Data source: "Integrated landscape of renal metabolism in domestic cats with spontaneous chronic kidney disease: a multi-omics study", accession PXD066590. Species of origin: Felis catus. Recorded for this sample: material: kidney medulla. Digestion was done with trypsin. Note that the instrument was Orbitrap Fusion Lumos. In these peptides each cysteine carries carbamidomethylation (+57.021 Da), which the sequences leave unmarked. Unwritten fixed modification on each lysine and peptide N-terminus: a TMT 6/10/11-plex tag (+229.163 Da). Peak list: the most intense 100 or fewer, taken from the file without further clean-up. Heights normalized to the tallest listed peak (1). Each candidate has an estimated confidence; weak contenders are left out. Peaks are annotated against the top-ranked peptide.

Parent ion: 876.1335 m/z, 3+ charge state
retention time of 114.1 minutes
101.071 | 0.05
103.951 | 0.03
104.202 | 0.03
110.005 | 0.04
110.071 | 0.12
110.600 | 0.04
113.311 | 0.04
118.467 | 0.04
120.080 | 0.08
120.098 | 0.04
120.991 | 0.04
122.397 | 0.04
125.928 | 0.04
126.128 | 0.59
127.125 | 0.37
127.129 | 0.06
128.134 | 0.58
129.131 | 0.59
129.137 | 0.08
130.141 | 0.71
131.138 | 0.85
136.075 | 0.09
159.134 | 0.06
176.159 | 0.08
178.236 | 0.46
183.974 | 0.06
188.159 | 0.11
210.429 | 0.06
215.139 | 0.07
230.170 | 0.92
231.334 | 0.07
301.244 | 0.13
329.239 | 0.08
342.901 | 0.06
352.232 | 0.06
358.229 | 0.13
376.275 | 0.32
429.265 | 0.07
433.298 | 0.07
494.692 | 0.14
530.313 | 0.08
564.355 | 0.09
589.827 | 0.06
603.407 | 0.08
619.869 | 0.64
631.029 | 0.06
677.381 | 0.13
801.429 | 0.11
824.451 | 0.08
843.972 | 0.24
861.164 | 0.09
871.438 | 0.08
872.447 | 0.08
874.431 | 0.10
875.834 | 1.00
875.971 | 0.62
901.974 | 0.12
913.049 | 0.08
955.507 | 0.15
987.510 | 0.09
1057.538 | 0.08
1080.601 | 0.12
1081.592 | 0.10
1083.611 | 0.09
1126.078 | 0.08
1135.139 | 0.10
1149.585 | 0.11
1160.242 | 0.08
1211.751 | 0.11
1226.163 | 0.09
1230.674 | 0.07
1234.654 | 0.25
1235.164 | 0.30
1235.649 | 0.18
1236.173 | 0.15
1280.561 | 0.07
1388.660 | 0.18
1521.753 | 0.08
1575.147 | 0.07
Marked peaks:
m/z 376.275: y(1) +K
m/z 824.451: y(4) +WFD
m/z 619.869: y(6)(2+) +GK
m/z 677.381: y(7)(2+) +N[Deamidated]
m/z 1149.585: y(17)(2+)
m/z 329.239: b(1) +V
m/z 874.431: b(6)
m/z 987.510: b(7) +L
m/z 1388.660: b(12)
m/z 901.974: b(14)(2+) +GK
m/z 301.244: a(1)
m/z 530.313: int(N[Deamidated]GK)
m/z 120.080: imm. F
m/z 230.170: intact tag
m/z 126.128: reporter ion
m/z 127.125: reporter ion
m/z 127.129: reporter ion
m/z 128.134: reporter ion
m/z 129.131: reporter ion
m/z 129.137: reporter ion
m/z 130.141: reporter ion
m/z 131.138: reporter ion
Suggested sequence: VENCAALSGAAN[Deamidated]GKWFDK (0.60)
Precursor neutral mass: 2625.379 Da